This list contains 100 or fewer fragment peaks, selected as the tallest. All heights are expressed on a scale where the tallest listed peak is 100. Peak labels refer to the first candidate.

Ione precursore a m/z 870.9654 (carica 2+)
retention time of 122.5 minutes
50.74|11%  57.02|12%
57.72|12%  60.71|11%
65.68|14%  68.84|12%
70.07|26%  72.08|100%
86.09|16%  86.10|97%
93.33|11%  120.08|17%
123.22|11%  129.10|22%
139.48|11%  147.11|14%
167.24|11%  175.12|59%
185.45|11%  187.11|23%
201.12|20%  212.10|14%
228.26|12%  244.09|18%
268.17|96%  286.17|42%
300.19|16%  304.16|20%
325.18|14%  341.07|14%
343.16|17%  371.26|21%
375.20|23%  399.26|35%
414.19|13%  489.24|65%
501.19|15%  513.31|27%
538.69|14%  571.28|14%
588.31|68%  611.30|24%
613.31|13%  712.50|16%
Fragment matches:
175.12 y1
304.16 y2
375.20 y3
489.24 y4
588.31 y5
187.11 b2
286.17 b3
399.26 b4
571.28 y5-NH3
268.17 b3-H2O
611.30 b6-NH3
371.26 a4
300.19 internal SVL
343.16 internal LND
414.19 internal LNDA
72.08 immonium V
86.10 immonium L/I
Interpretation: VSVLNDALNNIVNAER (99%)
Mods: none | Monoisotopic mass: 1739.9166 Da | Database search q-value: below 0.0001 | From protein: Small subunit ribosomal protein S22-A (CNAG_01951, J9VXK6) | Residues: 4-19 | Species: Cryptococcus neoformans | Neutral mass: 1739.916 Da

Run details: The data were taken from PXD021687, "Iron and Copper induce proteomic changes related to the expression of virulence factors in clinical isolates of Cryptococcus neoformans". Origin (species): Cryptococcus neoformans VNI. The sample: strain: clinical isolate 2807 (VNI); material: cytoplasmic protein extract of yeast cells; medium: minimal medium. Digestion enzyme: trypsin. The data come from Q Exactive HF.